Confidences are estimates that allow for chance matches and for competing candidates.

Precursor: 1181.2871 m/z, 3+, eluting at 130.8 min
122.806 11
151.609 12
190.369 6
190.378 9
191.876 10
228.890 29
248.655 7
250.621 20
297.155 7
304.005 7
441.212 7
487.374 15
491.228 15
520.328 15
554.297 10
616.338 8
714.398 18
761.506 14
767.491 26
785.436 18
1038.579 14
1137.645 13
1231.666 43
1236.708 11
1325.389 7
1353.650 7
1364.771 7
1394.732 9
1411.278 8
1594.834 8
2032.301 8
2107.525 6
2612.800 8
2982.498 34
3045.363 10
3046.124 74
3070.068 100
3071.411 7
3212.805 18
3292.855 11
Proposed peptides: {"(tmt)-AALNDAPGVVVQDDPSQQLYPQAMNAVGSK(tmt)": "90%"}
Bond coverage: 10 of 29
Source protein: Aspartate-semialdehyde dehydrogenase (asd, A0AAX0K5G2)
Protein positions: 273-302
Species: Lacticaseibacillus rhamnosus
Order not shown by the fragments: A1-D5, P7-V9, P15-L19, P21-V27, G28-K30
Annotation:
122.806 11 ?
151.609 12 ?
190.369 6 ?
190.378 9 ?
191.876 10 ?
228.890 29 ?
248.655 7 ?
250.621 20 ?
297.155 7 int. PQA
304.005 7 ?
441.212 7 int. PSQQ
487.374 15 ?
491.228 15 ?
520.328 15 y(3)
554.297 10 int. PSQQL
616.338 8 y(10)^2+
714.398 18 b(5)
761.506 14 ?
767.491 26 ?
785.436 18 b(6)
1038.579 14 b(9)
1137.645 13 b(10)
1231.666 43 y(10)
1236.708 11 b(11)
1325.389 7 ?
1353.650 7 ?
1364.771 7 b(12)
1394.732 9 y(11)
1411.278 8 ?
1594.834 8 b(14)
2032.301 8 ?
2107.525 6 ?
2612.800 8 ?
2982.498 34 ?
3045.363 10 ?
3046.124 74 ?
3070.068 100 ?
3071.411 7 ?
3212.805 18 ?
3292.855 11 ?

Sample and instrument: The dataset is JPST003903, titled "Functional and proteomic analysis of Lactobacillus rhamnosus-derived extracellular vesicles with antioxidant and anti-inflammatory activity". Biological source: Lacticaseibacillus rhamnosus. Recorded for this sample: strain: BS-Pro-8 (KCTC 15876BP); material: bacterial vesicles (extracellular vesicles and cell-derived vesicles, pooled); method: TMT 6-plex, nano-LC C18, Orbitrap Exploris 480; tmt channels: extracellular vesicles and cell-derived vesicles. Enzymatic digestion was performed using trypsin. The data were collected using HCD fragmentation.